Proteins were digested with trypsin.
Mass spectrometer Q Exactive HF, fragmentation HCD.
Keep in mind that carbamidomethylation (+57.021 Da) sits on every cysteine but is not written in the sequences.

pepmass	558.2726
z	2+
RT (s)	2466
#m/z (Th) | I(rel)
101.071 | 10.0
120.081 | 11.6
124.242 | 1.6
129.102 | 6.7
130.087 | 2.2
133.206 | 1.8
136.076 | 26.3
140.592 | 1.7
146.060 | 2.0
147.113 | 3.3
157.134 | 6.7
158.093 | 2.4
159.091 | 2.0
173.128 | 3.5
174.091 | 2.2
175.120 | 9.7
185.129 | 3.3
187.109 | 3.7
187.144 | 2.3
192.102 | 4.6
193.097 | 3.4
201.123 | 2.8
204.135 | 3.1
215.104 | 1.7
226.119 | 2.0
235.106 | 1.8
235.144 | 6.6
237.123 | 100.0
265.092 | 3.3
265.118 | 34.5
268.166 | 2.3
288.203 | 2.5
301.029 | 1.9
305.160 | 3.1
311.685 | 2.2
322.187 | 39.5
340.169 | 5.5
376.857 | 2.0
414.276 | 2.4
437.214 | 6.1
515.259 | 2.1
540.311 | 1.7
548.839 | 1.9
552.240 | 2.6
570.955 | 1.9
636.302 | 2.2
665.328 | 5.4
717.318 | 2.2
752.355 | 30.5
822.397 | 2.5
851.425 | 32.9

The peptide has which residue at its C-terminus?
R = arginine.

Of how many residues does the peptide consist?
It contains 9 residues.

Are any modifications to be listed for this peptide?
No, none.

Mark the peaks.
{"175.120": "y1 +R", "322.187": "y2 +F", "437.214": "y3 +D", "552.240": "y4 +D", "665.328": "y5 +L", "752.355": "y6 +S", "851.425": "y7 +V", "265.118": "b2 +TY", "158.093": "y1-NH3", "305.160": "y2-NH3", "237.123": "a2", "173.128": "int(SL-CO)", "187.109": "int(VS)", "201.123": "int(SL)", "120.081": "immonium F", "136.076": "immonium Y"}

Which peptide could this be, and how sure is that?
#1 TYVSLDDFR (prob. 0.99)

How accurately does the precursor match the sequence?
Referenced to the computed m/z of 558.2720, the error is +1.0 ppm.

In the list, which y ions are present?
y1, y2, y3, y4, y5, y6 and y7.

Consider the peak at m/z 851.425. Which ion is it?
The signal at m/z 851.425 is annotated y7: the last 7 residues (VSLDDFR), charge 1+.